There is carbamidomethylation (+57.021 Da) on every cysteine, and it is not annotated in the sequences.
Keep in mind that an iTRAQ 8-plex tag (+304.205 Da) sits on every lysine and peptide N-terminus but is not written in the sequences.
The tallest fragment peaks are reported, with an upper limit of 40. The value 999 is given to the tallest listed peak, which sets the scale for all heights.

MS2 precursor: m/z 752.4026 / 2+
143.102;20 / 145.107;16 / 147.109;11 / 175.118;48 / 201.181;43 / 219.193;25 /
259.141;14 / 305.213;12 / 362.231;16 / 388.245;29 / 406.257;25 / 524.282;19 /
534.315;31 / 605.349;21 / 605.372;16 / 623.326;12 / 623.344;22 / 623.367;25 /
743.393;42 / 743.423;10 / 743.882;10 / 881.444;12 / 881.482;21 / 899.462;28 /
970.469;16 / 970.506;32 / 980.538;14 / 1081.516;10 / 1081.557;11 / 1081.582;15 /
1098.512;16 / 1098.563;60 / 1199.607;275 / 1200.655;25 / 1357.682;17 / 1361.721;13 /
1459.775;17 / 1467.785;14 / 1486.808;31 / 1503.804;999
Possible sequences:
1. TQAFEVTFTR [0.99]
PTMs: only the fixed ones
Molecular formula: C61[13C]7H106N17[15N]O20
Calculated monoisotopic mass: 1502.8036 Da
Precursor mass error: -8.6 ppm
Explained intensity: 69%
Bonds covered: 7 of 9
Precursor neutral mass: 1502.791 Da
Order not shown by the fragments: F4-E5, F8-T9
Marked peaks: 175.118 is y(1), 259.141 is y(2)-NH3, 305.213 is intact tag, 406.257 is b(1), 524.282 is y(4), 534.315 is b(2), 605.349 is b(3), 623.344 is y(5), 743.393 is p-H2O^2+, 743.882 is p-NH3^2+, 881.444 is y(7)-H2O, 881.482 is b(5), 899.462 is y(7), 970.506 is y(8), 980.538 is b(6), 1081.516 is y(9)-NH3, 1081.582 is b(7), 1098.563 is y(9), 1503.804 is p

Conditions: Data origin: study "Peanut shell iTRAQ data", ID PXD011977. The analysed material came from Arachis hypogaea. Sample conditions: run type: fraction series; material: shell; extract: high-pH reversed-phase peptide fraction; itraq channels: mixed treatment conditions. The enzyme used for digestion was trypsin. MS/MS acquired on TripleTOF 5600.